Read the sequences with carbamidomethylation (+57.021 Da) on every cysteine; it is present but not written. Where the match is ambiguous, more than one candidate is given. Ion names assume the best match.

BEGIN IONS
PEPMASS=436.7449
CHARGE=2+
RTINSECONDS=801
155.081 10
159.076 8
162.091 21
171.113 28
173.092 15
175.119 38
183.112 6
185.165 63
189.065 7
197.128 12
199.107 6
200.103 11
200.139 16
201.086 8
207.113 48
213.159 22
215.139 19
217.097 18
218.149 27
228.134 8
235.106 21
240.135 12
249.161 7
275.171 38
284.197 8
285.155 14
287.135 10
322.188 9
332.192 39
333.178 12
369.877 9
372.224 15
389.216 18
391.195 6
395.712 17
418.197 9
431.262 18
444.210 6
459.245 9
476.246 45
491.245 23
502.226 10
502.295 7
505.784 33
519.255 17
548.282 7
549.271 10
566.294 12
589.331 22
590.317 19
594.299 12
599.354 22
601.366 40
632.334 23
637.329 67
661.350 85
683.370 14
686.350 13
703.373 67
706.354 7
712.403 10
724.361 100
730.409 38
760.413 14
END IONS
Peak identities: [(218.149, "y2"), (275.171, "y3"), (332.192, "y4"), (431.262, "y5"), (601.366, "y7"), (730.409, "y8"), (200.139, "y2-H2O"), (712.403, "y8-H2O"), (637.329, "b8-H2O")]
Sequence: AAEGLVGGAK, 99%
Precursor mass error: -1.2 ppm
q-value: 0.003
Observed mass: 871.475 Da
Order taken from the database: G4-L5, A9-K10
Probably mixed in: IVAVGTDAK (2+, m/z 437.26): b2 213.159, b3 284.197, y3 333.178, y5 491.245, y6 590.317, y7 661.350

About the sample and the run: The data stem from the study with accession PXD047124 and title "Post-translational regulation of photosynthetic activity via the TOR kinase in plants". The sample is from Nicotiana benthamiana. Experimental condition: material: leaf; treatment: biotin labelling; time: 2 h; extract: streptavidin enrichment of biotinylated proteins. Digested with trypsin. The peptide ions were fragmented by HCD; the mass spectrometer was Q Exactive.